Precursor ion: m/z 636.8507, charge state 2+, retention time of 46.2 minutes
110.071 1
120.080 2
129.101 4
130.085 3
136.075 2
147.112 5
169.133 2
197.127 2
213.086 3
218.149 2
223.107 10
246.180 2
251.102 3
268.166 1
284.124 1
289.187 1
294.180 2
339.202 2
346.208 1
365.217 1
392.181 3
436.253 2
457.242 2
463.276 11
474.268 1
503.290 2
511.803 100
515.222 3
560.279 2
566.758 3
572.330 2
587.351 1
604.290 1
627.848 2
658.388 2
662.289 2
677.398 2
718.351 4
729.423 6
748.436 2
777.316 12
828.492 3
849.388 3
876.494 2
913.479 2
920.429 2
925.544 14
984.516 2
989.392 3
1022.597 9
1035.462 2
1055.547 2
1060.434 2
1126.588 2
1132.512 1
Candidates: {"SYPPVAALQAQK": "98%"}
Modified residues: none; Chemical formula: C58H93N15O17; Calculated mass: 1271.6874 Da; Share of listed intensity explained: 74%; Measured neutral mass: 1271.687 Da; Specificity: one end was not made by the enzyme; Residues whose order the peaks leave open: S1-Y2, A10-Q11
Peak annotations: 511.803 [y(10)++], 925.544 [y(9)], 463.276 [y(9)++], 223.107 [a(2)], 1022.597 [y(10)], 729.423 [y(7)], 147.112 [y(1)], 129.101 [y(1)-H2O], 828.492 [y(8)], 251.102 [b(2)], 130.085 [y(1)-NH3], 658.388 [y(6)], 294.180 [PPV internal], 457.242 [y(4)-NH3], 1126.588 [b(11)], 339.202 [PVAA internal], 197.127 [PV internal], 136.075 [immonium Y], 503.290 [y(10)-NH3++], 627.848 [parent-H2O++], 169.133 [PV-CO internal], 436.253 [PPVAA internal], 365.217 [y(7)++], 587.351 [y(5)], 474.268 [y(4)], 346.208 [y(3)], 268.166 [PVA internal]

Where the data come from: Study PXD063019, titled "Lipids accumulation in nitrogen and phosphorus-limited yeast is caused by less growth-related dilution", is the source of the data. The study's record names Yarrowia lipolytica and Rhodotorula toruloides. Sample details: strain: IFO0880; material: cells; method: label-free data-dependent acquisition, Orbitrap Fusion Lumos. Enzymatic digestion was performed using trypsin. The spectra were recorded with HCD fragmentation.